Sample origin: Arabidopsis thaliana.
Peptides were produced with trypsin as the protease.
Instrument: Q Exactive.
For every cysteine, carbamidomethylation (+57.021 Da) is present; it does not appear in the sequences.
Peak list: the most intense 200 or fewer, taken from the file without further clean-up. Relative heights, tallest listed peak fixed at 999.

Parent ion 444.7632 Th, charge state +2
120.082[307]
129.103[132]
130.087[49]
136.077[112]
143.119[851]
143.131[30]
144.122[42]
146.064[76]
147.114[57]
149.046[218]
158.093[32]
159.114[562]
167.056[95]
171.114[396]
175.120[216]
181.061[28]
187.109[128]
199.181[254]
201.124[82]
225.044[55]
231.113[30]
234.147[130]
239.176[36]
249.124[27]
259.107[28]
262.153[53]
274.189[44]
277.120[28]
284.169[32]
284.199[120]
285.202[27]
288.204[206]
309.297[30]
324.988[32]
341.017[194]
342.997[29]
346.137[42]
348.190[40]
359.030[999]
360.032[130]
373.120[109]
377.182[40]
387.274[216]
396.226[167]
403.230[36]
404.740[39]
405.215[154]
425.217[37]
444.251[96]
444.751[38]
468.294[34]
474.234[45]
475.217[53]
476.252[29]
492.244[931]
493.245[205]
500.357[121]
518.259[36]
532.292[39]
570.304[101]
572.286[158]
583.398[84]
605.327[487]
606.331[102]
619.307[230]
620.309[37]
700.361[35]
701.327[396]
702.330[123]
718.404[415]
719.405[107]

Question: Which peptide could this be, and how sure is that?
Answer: GILISGNSK, near certain

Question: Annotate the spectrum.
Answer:
129.103	y1-H2O
130.087	y1-NH3
143.119	a2
144.122	a2 iso1
147.114	y1
171.114	b2
234.147	y2
259.107	SGN internal
284.199	b3
285.202	b3 iso1
346.137	SGNS internal
348.190	y3
405.215	y4
474.234	y5-H2O
475.217	y5-NH3
492.244	y5
493.245	y5 iso1
605.327	y6
606.331	y6 iso1

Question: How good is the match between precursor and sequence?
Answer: Compared with the calculated m/z (444.7611), the error amounts to +4.7 ppm.